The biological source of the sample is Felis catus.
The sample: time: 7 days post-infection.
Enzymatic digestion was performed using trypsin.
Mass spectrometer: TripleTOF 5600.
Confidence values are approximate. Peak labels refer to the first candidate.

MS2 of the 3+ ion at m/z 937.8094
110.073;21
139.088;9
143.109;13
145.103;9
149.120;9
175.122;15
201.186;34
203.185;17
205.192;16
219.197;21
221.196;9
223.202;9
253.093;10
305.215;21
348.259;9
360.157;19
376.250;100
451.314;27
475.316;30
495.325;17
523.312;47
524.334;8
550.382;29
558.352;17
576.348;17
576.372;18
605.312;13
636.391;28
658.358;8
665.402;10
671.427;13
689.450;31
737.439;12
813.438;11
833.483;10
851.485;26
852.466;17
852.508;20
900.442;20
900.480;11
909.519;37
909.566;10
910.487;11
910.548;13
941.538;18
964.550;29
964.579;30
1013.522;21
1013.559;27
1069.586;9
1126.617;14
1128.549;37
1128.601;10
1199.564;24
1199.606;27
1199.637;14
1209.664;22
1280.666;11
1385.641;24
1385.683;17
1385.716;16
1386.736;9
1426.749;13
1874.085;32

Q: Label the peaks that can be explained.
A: 175.122 (y1); 813.438 (y6); 900.442 (y7); 1013.559 (y8); 1128.549 (y9); 1199.606 (y10); 1385.683 (y11); 376.250 (b1); 475.316 (b2); 576.372 (b3); 689.450 (b4); 941.538 (b6); 1069.586 (b7); 1126.617 (b8); 1426.749 (b11); 558.352 (b3-H2O); 671.427 (b4-H2O); 1209.664 (b9-H2O); 1280.666 (b10-H2O); 348.259 (a1); 110.073 (Imm-H); 305.215 (whole tag)

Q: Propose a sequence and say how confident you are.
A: (itraq8)-AVTLHDQGTAQWADLSSQFYLR
Confidence: 99%

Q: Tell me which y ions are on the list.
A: y1, y6, y7, y8, y9, y10 and y11.

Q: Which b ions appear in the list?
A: b1, b2, b3, b4, b6, b7, b8 and b11.